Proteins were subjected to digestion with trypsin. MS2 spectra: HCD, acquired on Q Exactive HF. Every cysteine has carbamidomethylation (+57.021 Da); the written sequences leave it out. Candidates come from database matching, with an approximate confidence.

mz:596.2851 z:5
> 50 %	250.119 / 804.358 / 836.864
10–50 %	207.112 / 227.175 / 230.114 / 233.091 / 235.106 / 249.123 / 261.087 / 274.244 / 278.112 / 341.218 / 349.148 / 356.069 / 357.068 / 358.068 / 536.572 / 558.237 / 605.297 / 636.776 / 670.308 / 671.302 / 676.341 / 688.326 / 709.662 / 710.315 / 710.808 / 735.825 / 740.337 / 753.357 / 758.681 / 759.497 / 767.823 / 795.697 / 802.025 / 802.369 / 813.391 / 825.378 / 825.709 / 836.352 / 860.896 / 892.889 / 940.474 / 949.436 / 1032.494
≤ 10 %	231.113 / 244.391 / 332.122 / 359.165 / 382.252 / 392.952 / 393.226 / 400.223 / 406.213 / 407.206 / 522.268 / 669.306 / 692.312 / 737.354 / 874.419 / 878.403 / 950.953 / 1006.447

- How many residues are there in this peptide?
  Peptide length = 24 residues.

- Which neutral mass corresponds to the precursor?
  Multiplying (m/z − 1.00728) by 5 gives a neutral mass of 2976.389 Da.

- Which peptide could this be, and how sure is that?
  * LINYAEFTQLLHDFHEEHAM[Oxidation]EAFR (confidence 99%)

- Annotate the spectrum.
  y(3)	393.226
y(4)	522.268
y(5)	669.306
y(6)	740.337
y(8)	1006.447
y(10)^2	636.776
y(11)^2	710.315
y(12)^2	767.823
y(13)^2	836.352
y(14)^2	892.889
y(15)^2	949.436
y(17)^3	709.662
y(18)^3	758.681
y(20)^3	825.378
b(2)	227.175
b(3)	341.218
y(6)-CH4SO	676.341
y(12)-CH4SO^2	735.825
y(13)-CH4SO^2	804.358
y(14)-CH4SO^2	860.896
int(NYA)	349.148
y(20)^3 iso1	825.709